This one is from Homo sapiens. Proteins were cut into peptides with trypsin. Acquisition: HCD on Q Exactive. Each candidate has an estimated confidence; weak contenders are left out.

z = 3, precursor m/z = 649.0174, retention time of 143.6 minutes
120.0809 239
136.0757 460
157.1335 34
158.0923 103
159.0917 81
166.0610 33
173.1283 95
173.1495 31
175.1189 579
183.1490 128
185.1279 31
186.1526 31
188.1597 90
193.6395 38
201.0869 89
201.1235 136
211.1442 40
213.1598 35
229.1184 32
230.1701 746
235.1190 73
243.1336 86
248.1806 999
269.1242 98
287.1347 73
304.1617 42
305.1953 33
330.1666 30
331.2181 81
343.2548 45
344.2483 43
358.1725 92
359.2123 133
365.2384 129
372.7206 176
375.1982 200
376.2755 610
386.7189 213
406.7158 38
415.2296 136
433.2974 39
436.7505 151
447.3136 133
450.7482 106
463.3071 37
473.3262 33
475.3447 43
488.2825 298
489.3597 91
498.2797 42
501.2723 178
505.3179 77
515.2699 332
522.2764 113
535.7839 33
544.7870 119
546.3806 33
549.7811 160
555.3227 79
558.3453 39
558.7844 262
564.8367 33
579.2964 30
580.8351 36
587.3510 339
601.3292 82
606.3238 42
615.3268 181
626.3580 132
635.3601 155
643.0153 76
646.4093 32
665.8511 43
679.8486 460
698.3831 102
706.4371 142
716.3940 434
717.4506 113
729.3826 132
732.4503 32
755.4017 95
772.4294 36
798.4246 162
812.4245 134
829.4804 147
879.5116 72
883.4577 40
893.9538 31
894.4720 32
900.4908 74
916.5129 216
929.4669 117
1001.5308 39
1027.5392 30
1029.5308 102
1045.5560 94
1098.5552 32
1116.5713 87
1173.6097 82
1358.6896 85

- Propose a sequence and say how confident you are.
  {"(tmt)-RWAEGAESLEVLAER": 0.99}

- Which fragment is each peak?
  [(230.1701, "intact tag"), (175.1189, "y(1)"), (679.8486, "b(10)(2+)"), (716.3940, "y(6)"), (587.3510, "y(5)"), (515.2699, "b(7)(2+)"), (488.2825, "y(4)"), (558.7844, "b(8)(2+)"), (916.5129, "y(8)"), (386.7189, "b(4)(2+)"), (375.1982, "y(3)"), (615.3268, "b(9)(2+)"), (549.7811, "b(8)-H2O(2+)"), (829.4804, "y(7)"), (201.1235, "internal SL"), (415.2296, "b(5)(2+)"), (812.4245, "b(5)-NH3"), (729.3826, "b(11)(2+)"), (626.3580, "b(3)-NH3"), (450.7482, "b(6)(2+)"), (158.0923, "y(1)-NH3"), (698.3831, "y(6)-H2O"), (1029.5308, "b(7)"), (755.4017, "b(4)-NH3"), (173.1283, "internal SL-CO"), (1045.5560, "y(9)"), (358.1725, "y(3)-NH3"), (201.0869, "internal AE"), (1116.5713, "b(8)"), (243.1336, "internal LE"), (1358.6896, "b(10)"), (1173.6097, "y(11)"), (159.0917, "W immonium"), (555.3227, "b(2)-NH3"), (643.0153, "p-H2O(3+)"), (900.4908, "b(6)"), (287.1347, "y(2)-NH3"), (606.3238, "b(9)-H2O(2+)"), (304.1617, "y(2)"), (883.4577, "b(6)-NH3"), (1001.5308, "a(7)"), (193.6395, "b(1)(2+)"), (406.7158, "b(5)-NH3(2+)"), (772.4294, "b(4)"), (213.1598, "internal VL"), (157.1335, "internal LA-CO"), (229.1184, "internal EV"), (1098.5552, "b(8)-H2O"), (185.1279, "internal LA"), (330.1666, "internal ESL"), (1027.5392, "y(9)-H2O")]

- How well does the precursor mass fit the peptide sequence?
  With a calculated m/z of 649.0162, the error comes to +1.8 ppm.

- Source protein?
  [F-actin]-monooxygenase MICAL1 (MICAL1, Q8TDZ2), residues 422 to 436.

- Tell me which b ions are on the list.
  b1, b4, b5, b6, b7, b8, b9, b10 and b11.

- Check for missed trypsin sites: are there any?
  Yes; the enzyme missed 1, after R1.